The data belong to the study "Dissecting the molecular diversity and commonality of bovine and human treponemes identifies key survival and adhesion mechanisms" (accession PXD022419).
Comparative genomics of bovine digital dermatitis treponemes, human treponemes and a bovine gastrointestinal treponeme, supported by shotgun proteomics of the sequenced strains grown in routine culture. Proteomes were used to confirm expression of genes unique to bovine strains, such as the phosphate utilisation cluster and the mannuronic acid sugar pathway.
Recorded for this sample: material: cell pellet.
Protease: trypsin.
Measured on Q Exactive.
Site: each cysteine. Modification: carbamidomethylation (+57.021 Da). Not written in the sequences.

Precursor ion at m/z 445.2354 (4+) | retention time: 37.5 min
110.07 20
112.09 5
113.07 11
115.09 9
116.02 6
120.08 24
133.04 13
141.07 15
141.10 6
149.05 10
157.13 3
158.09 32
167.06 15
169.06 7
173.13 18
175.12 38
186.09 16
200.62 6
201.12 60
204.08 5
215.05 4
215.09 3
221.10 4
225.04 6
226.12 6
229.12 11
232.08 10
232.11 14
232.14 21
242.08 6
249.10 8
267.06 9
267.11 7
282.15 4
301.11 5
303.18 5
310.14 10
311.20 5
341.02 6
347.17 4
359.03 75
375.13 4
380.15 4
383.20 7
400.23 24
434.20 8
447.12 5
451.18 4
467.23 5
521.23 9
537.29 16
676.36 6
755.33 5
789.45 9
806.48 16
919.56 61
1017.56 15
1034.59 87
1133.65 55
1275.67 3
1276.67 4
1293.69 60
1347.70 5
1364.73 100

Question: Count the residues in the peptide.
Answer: A total of 15 residues.

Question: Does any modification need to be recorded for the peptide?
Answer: No, none.

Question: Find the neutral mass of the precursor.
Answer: 1776.912 Da, from (m/z − 1.00728) × 4.

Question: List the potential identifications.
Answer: NADIACVDIIRHPQR (confident)

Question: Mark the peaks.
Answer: y1 at 175.12 | y2 at 303.18 | y3 at 400.23 | y3++ at 200.62 | y4 at 537.29 | y6 at 806.48 | y7 at 919.56 | y8 at 1034.59 | y9 at 1133.65 | y10 at 1293.69 | y11 at 1364.73 | b2 at 186.09 | b3 at 301.11 | y3-NH3 at 383.20 | y5-NH3 at 676.36 | y6-NH3 at 789.45 | y8-NH3 at 1017.56 | y10-H2O at 1275.67 | y10-NH3 at 1276.67 | y11-NH3 at 1347.70 | b2-NH3 at 169.06 | b5-H2O at 467.23 | a2 at 158.09 | int. AC-CO at 204.08 | int. PQ at 226.12 | int. DI at 229.12 | int. AC at 232.08 | int. CVD at 375.13 | imm H at 110.07 | imm R-NH3 at 112.09 | imm C(cam) at 133.04
Probable co-eluting peptide: SLEHLSFSSDGR [z=3] - b2 at 201.12 | y2 at 232.14 | y3 at 347.17 | y4 at 434.20 | y5 at 521.23 | y7 at 755.33